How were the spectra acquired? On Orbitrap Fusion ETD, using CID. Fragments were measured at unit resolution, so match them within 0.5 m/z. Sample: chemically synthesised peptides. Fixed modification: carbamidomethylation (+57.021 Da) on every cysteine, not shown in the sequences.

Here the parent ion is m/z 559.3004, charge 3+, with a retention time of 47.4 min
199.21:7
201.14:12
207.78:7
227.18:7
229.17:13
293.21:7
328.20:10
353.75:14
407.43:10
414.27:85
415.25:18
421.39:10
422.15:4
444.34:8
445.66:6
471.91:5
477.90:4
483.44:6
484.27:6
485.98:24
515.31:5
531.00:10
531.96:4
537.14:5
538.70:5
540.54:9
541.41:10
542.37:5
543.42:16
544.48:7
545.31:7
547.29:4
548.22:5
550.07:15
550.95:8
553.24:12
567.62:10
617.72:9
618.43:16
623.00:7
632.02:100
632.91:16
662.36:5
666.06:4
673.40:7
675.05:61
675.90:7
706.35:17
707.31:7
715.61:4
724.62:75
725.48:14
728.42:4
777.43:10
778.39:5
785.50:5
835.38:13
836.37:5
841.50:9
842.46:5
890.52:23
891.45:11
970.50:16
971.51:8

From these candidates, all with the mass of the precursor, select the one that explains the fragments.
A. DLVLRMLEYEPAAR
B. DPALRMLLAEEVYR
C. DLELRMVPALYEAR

DLVLRMLEYEPAAR (A).

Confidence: very strong, 99%
Annotation:
m/z 414.27: y4
m/z 207.78: y4 2+
m/z 543.42: y5
m/z 706.35: y6
m/z 353.75: y6 2+
m/z 835.38: y7
m/z 540.54: y9 2+
m/z 618.43: y10 2+
m/z 675.05: y11 2+
m/z 724.62: y12 2+
m/z 229.17: b2
m/z 328.20: b3
m/z 728.42: b6
m/z 841.50: b7
m/z 421.39: b7 2+
m/z 970.50: b8
m/z 485.98: b8 2+
m/z 567.62: b9 2+
m/z 632.02: b10 2+
m/z 201.14: a2
m/z 415.25: y4 isotope
m/z 544.48: y5 isotope
m/z 707.31: y6 isotope
m/z 836.37: y7 isotope
m/z 842.46: b7 isotope
m/z 971.51: b8 isotope